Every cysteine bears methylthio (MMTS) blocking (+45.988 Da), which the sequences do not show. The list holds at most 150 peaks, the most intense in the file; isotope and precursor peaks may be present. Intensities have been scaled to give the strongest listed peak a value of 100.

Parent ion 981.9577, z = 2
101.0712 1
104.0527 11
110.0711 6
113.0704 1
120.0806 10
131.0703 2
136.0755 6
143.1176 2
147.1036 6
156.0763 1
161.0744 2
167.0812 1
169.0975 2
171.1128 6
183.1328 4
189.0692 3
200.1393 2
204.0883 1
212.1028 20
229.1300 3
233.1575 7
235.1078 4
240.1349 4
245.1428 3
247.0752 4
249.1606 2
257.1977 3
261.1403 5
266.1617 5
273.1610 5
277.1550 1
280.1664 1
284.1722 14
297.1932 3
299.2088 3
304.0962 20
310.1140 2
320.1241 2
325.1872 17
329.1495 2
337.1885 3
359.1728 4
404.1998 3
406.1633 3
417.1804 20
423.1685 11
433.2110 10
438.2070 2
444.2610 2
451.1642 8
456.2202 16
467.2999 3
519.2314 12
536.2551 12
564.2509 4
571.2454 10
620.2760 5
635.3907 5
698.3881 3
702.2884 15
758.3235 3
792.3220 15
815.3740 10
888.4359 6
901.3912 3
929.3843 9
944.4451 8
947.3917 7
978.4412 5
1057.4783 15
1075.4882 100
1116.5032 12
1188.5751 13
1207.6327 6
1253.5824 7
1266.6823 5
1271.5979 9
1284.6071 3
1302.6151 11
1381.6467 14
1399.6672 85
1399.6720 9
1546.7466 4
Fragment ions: imm M at 104.0527, imm H at 110.0711, imm F at 120.0806, imm Y at 136.0755, a2 at 143.1176, int GM-CO at 161.0744, b2 at 171.1128, int GM at 189.0692, int PN at 212.1028, int MD at 247.0752, int YL-CO at 249.1606, y2-H2O at 266.1617, int YL at 277.1550, y2 at 284.1722, int GMD at 304.0962, int GDH at 310.1140, int PNL at 325.1872, int FPN at 359.1728, b4 at 417.1804, y4-H2O at 438.2070, int GMDF at 451.1642, y4 at 456.2202, a5 at 536.2551, b5 at 564.2509, y5 at 571.2454, int PYLMD at 620.2760, int PNLPYL at 698.3881, y6 at 702.2884, b7-NH3 at 758.3235, y7 at 815.3740, b8 at 888.4359, y8 at 978.4412, y9-H2O at 1057.4783, y9 at 1075.4882, y10 at 1188.5751, y11-H2O at 1284.6071, y11 at 1302.6151, y12-H2O at 1381.6467, y12 at 1399.6672, y13 at 1546.7466
Best hit: IGMDFPNLPYLMDGDHK (near certain, 99%)
Modifications: none
Monoisotopic mass: 1961.9016 Da
Error: -0.4 ppm
Bond coverage: 12 of 16
Order taken from the database: I1-G2, M3-D4, G14-D15, H16-K17

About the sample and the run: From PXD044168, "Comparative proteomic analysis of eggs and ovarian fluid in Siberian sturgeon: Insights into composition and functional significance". Taxonomy: Acipenser baerii. The proteins were cleaved with trypsin. Spectra were acquired on Orbitrap Exploris 480.